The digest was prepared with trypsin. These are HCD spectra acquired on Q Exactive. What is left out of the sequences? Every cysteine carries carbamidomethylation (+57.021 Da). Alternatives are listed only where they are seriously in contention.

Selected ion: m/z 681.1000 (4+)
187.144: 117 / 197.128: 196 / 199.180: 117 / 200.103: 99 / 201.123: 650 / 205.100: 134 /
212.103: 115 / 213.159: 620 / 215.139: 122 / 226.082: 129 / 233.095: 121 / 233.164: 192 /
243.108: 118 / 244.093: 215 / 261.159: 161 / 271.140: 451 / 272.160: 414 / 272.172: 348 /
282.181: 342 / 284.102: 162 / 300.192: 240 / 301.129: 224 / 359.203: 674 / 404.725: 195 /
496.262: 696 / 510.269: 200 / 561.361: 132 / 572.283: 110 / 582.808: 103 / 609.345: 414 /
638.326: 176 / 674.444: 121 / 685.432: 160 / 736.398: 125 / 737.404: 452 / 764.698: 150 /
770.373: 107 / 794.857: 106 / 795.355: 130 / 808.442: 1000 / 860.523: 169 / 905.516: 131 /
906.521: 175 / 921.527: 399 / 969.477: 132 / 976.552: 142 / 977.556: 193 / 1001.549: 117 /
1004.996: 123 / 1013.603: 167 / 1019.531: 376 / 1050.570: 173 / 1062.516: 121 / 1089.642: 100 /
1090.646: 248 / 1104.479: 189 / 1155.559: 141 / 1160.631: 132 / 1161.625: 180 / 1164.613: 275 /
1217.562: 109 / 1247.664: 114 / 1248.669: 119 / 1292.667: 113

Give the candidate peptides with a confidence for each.
VISIWNACKDEIQNEIAQIHSPR
P(correct): 0.99

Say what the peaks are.
808.44 -> y7 | 496.26 -> y4 | 359.20 -> y3 | 201.12 -> internal IS | 213.16 -> b2 | 737.40 -> y6 | 609.35 -> y5 | 921.53 -> y8 | 272.17 -> y2 | 282.18 -> b3-H2O | 1164.61 -> y10 | 300.19 -> b3 | 301.13 -> internal WN | 244.09 -> internal NE | 404.73 -> y7++ | 638.33 -> y11-NH3++ | 1050.57 -> y9 | 969.48 -> y16++ | 226.08 -> internal NE-H2O | 1005.00 -> y17++ | 243.11 -> internal QN | 1292.67 -> y11 | 770.37 -> y19+++ | 582.81 -> y10++ | 200.10 -> internal AQ

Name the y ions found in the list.
y2, y3, y4, y5, y6, y7, y8, y9, y10, y11, y16, y17 and y19.

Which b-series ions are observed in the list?
b2 and b3.